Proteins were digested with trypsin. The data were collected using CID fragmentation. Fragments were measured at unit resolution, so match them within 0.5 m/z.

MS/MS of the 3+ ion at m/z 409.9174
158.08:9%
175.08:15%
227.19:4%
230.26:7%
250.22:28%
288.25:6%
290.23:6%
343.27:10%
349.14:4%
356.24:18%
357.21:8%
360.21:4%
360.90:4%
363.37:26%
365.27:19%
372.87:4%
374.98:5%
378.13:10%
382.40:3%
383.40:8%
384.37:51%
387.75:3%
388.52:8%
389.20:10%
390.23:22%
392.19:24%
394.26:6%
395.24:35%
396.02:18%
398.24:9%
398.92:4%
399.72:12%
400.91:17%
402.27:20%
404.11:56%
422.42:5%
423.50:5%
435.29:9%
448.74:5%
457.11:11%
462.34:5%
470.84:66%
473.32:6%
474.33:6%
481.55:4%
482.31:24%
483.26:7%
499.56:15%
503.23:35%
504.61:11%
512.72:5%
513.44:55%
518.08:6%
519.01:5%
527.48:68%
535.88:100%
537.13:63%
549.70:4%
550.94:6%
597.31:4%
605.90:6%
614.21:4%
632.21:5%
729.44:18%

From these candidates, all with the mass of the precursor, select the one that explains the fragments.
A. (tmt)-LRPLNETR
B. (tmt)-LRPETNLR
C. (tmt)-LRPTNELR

(tmt)-LRPETNLR, candidate B.

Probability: 99%
Ion assignments:
ion	m/z
y1-NH3	158.08
y1	175.08
b2++	250.22
y2	288.25
b1	343.27
b4++	363.37
y6++	365.27
y3-H2O	384.37
y3	402.27
precursor-H2O+++	404.11
b6++	470.84
b2-NH3	482.31
b2-NH3 iso1	483.26
b2	499.56
y4	503.23
b7++	527.48
y5	632.21
y6	729.44